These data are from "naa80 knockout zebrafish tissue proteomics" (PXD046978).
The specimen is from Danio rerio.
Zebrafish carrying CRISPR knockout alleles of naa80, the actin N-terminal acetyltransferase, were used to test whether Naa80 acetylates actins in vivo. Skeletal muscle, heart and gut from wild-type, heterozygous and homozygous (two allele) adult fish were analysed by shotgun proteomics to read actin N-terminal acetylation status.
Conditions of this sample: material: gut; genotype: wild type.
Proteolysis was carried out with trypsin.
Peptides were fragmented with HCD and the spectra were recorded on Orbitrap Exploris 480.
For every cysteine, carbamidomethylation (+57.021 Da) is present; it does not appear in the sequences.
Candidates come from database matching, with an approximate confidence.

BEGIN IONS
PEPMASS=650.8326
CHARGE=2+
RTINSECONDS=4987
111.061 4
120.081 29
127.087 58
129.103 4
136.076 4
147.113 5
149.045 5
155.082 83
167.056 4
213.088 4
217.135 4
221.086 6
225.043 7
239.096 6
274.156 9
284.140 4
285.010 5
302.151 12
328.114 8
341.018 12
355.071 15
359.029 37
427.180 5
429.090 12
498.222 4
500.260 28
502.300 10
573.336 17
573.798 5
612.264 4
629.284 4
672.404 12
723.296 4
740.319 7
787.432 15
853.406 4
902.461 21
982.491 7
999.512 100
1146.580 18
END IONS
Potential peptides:
1. GPFPDDVANQLK [99%]
Monoisotopic mass: 1299.6459 Da
Intensity explained: 77%
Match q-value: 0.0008
Order not shown by the fragments: G1-P2, N9-L11
Explained peaks: 999.51 (y9) | 155.08 (b2) | 127.09 (a2) | 120.08 (immonium F) | 500.26 (y9²⁺) | 902.46 (y8) | 1146.58 (y10) | 573.34 (y5) | 787.43 (y7) | 302.15 (b3) | 672.40 (y6) | 502.30 (y4) | 274.16 (a3) | 328.11 (internal-PDD) | 982.49 (y9-NH3) | 147.11 (y1) | 427.18 (internal-PDDV) | 573.80 (y10²⁺) | 612.26 (internal-PDDVAN) | 498.22 (internal-PDDVA) | 129.10 (y1-H2O) | 284.14 (b3-H2O) | 213.09 (internal-PD)